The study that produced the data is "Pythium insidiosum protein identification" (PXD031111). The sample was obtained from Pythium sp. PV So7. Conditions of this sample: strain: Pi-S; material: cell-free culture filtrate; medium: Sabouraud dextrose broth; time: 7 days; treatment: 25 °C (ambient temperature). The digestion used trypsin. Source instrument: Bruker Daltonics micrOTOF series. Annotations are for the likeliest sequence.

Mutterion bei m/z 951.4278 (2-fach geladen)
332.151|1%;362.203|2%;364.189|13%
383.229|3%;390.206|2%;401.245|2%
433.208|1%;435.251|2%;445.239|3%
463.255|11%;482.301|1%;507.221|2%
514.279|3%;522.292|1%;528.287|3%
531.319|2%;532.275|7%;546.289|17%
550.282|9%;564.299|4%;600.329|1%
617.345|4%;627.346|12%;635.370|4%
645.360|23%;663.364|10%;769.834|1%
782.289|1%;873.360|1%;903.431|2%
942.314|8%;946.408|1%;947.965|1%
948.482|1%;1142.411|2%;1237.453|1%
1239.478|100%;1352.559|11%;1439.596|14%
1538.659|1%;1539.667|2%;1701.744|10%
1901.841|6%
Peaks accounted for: b3 = 364.189, b4-H2O = 445.239, b4 = 463.255, y4 = 507.221, a5 = 522.292, b5-H2O = 532.275, b5 = 550.282, a6 = 635.370, b6-H2O = 645.360, b6 = 663.364, y13^2 = 769.834, y6 = 782.289, y7 = 942.314, y9 = 1142.411, y10 = 1239.478, y11 = 1352.559, y12 = 1439.596, y13 = 1538.659, y13 isotope = 1539.667, y14 = 1701.744, prec = 1901.841
Peptide matches:
- TVYVSLPSLC(cam)C(cam)DEC(cam)AK | 0.99
PTMs: carbamidomethylation on C10, carbamidomethylation on C11 and carbamidomethylation on C14 | Molecular formula: C79H128N20O28S3 | Calculated mass: 1900.8369 Da | Error: +2.2 ppm | Bond coverage: 9 of 15 | Stretches of unproven order: T1-V2, S8-L9, C11-D12, E13-K16